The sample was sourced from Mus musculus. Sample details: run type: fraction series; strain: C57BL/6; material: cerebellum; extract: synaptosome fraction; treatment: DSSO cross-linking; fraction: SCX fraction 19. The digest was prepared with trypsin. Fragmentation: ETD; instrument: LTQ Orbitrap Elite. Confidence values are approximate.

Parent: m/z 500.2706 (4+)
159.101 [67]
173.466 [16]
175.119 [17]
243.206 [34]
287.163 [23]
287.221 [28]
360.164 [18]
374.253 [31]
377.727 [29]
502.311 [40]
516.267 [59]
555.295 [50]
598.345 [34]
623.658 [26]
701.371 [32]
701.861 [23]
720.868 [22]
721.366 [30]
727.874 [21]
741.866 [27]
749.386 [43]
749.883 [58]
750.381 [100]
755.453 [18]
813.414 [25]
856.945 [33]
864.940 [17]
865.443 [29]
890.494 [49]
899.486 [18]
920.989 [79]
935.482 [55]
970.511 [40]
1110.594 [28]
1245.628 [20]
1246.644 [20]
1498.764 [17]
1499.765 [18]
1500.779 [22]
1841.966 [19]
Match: IRSQM[Oxidation]AAVEPERTPLQR (confidence 0.99)
Mods: oxidation on M5; Monoisotopic mass: 1997.0476 Da; Backbone bonds with an ion: 9 of 16; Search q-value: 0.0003; From protein: Sarcoplasmic/endoplasmic reticulum calcium ATPase 3 (Atp2a3, Q64518); Residues whose order the peaks leave open: M5-V8, E9-E11, T13-L15
Fragment matches: z1 = 159.101, y1 = 175.119, z2 = 287.163, c2 = 287.221, c3 = 374.253, z6^2+ = 377.727, c4 = 502.311, z9^2+ = 555.295, z5 = 598.345, z16^3+ = 623.658, c12^2+ = 701.371, z13^2+ = 749.386, z13^2+ 13C = 749.883, z13^2+ 13C2 = 750.381, z6+H = 755.453, z14^2+ = 813.414, c8 = 890.494, c16^2+ = 920.989, z9+H = 1110.594, c11 = 1245.628, z13+H = 1498.764, z13+H 13C = 1499.765, z13+H 13C2 = 1500.779